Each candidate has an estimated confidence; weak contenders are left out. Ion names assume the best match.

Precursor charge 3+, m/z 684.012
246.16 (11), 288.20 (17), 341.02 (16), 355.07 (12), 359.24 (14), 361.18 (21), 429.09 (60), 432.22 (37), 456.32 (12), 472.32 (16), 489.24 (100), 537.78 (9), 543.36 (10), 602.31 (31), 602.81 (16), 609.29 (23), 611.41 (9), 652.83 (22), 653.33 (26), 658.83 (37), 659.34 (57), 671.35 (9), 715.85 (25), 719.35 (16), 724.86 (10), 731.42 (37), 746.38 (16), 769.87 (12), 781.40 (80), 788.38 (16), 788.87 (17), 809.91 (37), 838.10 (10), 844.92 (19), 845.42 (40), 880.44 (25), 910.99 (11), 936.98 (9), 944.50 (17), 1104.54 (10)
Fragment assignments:
489.24: y5
659.34: y7
432.22: y4
361.18: y3
944.50: b8
746.38: y8
246.16: y2
1104.54: b10
Rank 1: IQLIDDFVGCVTSGLGADAR (0.99)
Modifications: none; Molecular formula: C88H144N24O30S; Theoretical neutral mass: 2049.0201 Da; Explained intensity: 28%; Cleavages seen: 8 of 19; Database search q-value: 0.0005; Order taken from the database: I1-V8, G9-C10, V11-T12, G14-L15, A19-R20

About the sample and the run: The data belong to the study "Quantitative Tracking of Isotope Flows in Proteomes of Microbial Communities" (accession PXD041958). Experimental condition: organism: acid mine drainage microbial community; material: biofilm; time: time point 0; setting: laboratory bioreactor, 40 °C, aerobic. The digest was prepared with trypsin. Tandem mass spectra were obtained on LTQ Orbitrap Velos by means of CID fragmentation.